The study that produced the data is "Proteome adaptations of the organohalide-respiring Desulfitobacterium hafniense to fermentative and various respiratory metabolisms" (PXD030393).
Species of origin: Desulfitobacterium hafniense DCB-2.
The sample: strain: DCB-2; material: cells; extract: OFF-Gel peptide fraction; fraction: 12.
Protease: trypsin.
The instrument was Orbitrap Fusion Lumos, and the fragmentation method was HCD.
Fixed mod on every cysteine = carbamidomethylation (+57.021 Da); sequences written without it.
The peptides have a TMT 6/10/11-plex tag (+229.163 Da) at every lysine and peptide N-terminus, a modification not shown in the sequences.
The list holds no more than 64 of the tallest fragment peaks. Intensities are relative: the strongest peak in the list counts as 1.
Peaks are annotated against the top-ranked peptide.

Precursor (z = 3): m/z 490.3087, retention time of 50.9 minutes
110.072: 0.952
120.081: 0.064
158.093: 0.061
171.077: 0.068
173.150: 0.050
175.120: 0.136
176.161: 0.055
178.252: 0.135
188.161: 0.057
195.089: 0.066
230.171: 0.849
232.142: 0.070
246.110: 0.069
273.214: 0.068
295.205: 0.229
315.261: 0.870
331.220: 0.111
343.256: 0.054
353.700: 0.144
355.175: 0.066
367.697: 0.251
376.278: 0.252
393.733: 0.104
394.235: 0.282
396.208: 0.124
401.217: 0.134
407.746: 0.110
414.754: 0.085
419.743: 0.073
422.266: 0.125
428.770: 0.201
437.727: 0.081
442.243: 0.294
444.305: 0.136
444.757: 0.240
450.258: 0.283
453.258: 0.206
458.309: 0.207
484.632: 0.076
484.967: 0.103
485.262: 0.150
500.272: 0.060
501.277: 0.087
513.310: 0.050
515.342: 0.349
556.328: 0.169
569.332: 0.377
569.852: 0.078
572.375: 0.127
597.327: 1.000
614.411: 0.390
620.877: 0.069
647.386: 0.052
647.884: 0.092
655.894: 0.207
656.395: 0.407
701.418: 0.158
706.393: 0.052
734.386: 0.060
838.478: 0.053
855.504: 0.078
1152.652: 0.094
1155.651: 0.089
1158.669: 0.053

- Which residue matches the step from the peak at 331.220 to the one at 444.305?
  The distance between the peaks is 113.085, which fits the residue mass of leucine or isoleucine (L/I), 113.084.

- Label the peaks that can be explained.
  376.278 = y1 +K, 295.205 = y3^2 +GR, 855.504 = y5 +HE, 513.310 = y7^2 +AV, 569.852 = y8^2 +I, 331.220 = b1 +T, 444.305 = b2 +I, 515.342 = b3 +A, 614.411 = b4 +V, 572.375 = y3-NH3, 701.418 = y4-NH3, 838.478 = y5-NH3, 419.743 = y5-NH3^2, 484.632 = prec-NH3^3, 110.072 = imm(H), 230.171 = whole tag, 484.967 = prec-NH3^3 isotope

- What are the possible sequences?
  TIAVHEGRK
Probability: 99%